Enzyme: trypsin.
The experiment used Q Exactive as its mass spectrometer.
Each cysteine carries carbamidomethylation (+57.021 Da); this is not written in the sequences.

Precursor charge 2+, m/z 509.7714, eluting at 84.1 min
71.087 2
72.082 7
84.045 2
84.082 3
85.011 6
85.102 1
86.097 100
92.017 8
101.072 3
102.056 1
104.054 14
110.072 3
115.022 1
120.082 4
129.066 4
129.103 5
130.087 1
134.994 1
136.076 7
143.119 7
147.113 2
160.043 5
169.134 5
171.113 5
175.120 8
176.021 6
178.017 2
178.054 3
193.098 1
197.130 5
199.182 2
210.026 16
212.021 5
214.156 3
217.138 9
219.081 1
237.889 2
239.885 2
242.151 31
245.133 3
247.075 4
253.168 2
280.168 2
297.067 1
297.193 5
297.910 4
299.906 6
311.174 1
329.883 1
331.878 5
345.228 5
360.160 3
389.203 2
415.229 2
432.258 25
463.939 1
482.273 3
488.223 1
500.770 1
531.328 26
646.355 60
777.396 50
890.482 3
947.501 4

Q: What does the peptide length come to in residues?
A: Residues: 10.

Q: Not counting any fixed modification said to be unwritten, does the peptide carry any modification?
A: No modifications to list.

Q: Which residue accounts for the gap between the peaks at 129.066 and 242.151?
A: The observed gap, 113.085, agrees with the residue mass of leucine or isoleucine (L/I), 113.084.

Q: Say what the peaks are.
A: y1 +R (175.120), y3 +GL (345.228), y4 +S (432.258), y5 +V (531.328), y6 +D (646.355), y7 +M (777.396), y7²⁺ (389.203), y8 +L (890.482), y9 +G (947.501), b2 +AG (129.066), b3 +L (242.151), b5 +MD (488.223), y4-NH3 (415.229), a2 (101.072), a3 (214.156), prec-H2O²⁺ (500.770), int. GL-CO (143.119), int. GL (171.113), int. LM-CO (217.138), int. MD-CO (219.081), int. LM (245.133), int. MD (247.075), int. LMD (360.160), imm. V (72.082), imm. L/I (86.097), imm. M (104.054)

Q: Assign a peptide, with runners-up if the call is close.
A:
* AGLMDVSGLR | secure

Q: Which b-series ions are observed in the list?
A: b2, b3 and b5.

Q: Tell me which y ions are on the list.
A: y1, y3, y4, y5, y6, y7, y8 and y9.

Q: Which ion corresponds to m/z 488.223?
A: The signal at m/z 488.223 is annotated b5: the first 5 residues (AGLMD), charge 1+.